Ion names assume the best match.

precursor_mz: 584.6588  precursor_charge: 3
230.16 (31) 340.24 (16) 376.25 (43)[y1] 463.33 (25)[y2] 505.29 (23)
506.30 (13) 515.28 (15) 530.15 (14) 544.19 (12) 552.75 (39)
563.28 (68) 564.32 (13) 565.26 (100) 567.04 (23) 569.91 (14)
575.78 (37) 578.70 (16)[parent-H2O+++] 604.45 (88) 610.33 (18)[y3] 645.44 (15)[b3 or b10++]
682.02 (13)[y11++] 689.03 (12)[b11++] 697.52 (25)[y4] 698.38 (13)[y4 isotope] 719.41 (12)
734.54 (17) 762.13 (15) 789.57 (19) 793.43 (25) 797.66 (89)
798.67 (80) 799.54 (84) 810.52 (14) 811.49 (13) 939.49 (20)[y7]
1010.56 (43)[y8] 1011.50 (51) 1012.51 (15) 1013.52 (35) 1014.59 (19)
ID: (tmt)-C(cam)VRPAGNASFSK(tmt)
Assignment confidence: high, 99%
Theoretical neutral mass: 1750.9554 Da; Explained intensity: 20%; Cleavages seen: 7 of 11; Order not shown by the fragments: V2-P4, G6-A8

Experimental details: organism=Mus musculus. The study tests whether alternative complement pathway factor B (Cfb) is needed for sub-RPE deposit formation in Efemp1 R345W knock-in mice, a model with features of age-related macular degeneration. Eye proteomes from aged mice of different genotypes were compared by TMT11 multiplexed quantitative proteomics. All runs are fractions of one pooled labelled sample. Digestion: trypsin. Mass spectrometer: Orbitrap Fusion Lumos. Fragmentation method: CID. Fragment tolerance: 0.5 m/z.